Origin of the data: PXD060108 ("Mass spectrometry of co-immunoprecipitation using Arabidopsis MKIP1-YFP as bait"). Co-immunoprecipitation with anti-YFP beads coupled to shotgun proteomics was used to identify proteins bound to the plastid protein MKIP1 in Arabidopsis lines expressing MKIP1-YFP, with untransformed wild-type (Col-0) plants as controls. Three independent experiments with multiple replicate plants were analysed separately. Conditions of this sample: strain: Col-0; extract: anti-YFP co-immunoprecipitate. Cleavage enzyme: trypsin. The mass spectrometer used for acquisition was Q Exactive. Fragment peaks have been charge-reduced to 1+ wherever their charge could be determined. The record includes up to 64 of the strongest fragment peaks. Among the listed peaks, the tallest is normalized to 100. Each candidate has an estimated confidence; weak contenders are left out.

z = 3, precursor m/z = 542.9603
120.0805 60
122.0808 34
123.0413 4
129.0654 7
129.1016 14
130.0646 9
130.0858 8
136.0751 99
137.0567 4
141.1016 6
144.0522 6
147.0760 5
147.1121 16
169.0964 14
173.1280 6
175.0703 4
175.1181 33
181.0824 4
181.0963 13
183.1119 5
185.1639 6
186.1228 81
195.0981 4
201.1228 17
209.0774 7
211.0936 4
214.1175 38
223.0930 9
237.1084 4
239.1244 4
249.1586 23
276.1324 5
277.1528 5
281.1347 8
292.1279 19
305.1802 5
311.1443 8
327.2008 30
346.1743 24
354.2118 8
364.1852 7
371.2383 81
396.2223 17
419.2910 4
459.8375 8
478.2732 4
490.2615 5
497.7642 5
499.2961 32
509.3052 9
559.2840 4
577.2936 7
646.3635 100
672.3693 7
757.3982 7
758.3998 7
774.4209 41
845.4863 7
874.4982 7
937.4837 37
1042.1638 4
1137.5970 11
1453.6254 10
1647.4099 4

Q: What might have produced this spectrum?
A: NVIYSIYQFQPVR
Confidence in the match: 99%

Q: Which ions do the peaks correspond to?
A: 646.36 -> y5 | 136.08 -> immonium Y | 371.24 -> y3 | 186.12 -> y3(2+) | 120.08 -> immonium F | 774.42 -> y6 | 214.12 -> b2 | 937.48 -> y7 | 175.12 -> y1 | 499.30 -> y4 | 327.20 -> b3 | 346.17 -> int(IYS-H2O) | 249.16 -> int(IY-CO) | 292.13 -> int(YQ) | 201.12 -> int(SI) | 1137.60 -> y9 | 354.21 -> y3-NH3 | 672.37 -> b6-H2O | 577.29 -> b5 | 364.19 -> int(IYS) | 757.40 -> y6-NH3 | 173.13 -> int(SI-CO) | 277.15 -> int(IY) | 276.13 -> int(QF) | 183.11 -> int(SI-H2O) | 490.26 -> b4 | 559.28 -> b5-H2O

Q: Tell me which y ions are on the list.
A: y1, y3, y4, y5, y6, y7 and y9.

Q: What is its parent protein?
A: Protein translocase subunit SECA1, chloroplastic (SECA1, Q9SYI0), residues 970 to 982; it is shared, with other genes numbering 5.

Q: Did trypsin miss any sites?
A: Count: 0.

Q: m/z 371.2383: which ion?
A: m/z 371.2383 is y3: the last 3 residues (PVR), charge 1+.